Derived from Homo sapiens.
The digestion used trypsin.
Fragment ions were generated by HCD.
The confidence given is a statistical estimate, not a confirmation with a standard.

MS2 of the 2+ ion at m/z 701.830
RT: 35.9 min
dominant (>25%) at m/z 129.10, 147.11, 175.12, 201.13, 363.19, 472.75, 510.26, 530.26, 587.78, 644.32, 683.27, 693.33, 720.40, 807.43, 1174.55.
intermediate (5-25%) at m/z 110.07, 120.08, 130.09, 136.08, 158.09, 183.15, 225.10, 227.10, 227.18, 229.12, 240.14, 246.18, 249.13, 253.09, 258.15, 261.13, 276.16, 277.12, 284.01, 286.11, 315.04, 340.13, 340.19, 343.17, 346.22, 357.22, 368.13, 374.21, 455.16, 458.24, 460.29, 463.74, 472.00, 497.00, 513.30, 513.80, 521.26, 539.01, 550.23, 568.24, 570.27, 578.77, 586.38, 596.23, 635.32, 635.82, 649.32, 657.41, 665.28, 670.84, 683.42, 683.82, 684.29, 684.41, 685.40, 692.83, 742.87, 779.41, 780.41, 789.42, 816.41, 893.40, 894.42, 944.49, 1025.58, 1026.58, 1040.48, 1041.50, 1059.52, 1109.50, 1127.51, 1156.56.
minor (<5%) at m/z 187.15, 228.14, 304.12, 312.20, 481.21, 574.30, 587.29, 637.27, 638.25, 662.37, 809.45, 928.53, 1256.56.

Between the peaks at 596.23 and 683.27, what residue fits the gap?
The gap amounts to 87.04; the matching residue is serine (S) at residue mass 87.03.

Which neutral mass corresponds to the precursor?
M = (m/z − 1.00728) × 2 = 1401.645 Da.

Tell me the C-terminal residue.
Lysine, written K.

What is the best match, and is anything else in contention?
DIN[+0.9840]DHSPIFSEK
Probability correct: 99%
Other candidates: n/a

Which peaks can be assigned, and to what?
imm H (110.07), imm F (120.08), y1-H2O (129.10), y1-NH3 (130.09), y1 (147.11), a2 (201.13), internal-HS (225.10), b2 (229.12), internal-DH (253.09), y2-H2O (258.15), y2 (276.16), internal-DHS (340.13), y3 (363.19), internal-N[+0.9840]DH (368.13), internal-N[+0.9840]DHS (455.16), y8-H2O^2 (463.74), y8^2 (472.75), internal-IN[+0.9840]DH (481.21), y4 (510.26), y9-H2O^2 (521.26), y9^2 (530.26), a5 (568.24), y10-H2O^2 (578.77), y10^2 (587.78), b5 (596.23), y11^2 (644.32), b6 (683.27), precursor-H2O^2 (692.83), precursor-NH3^2 (693.33), y6 (720.40), y7-H2O (789.42), y7 (807.43), b8 (893.40), y8 (944.49), b9 (1040.48), y9 (1059.52), b10-H2O (1109.50), b10 (1127.51), y10 (1174.55), b11 (1256.56)

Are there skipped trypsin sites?
No, none.

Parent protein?
Protocadherin beta-11 (PCDHB11, Q9Y5F2), residues 125 to 136.

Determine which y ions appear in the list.
y1, y2, y3, y4, y6, y7, y8, y9, y10 and y11.

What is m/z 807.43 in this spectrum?
The peak at m/z 807.43 belongs to y7, i.e. the last 7 residues (SPIFSEK), charge 1+.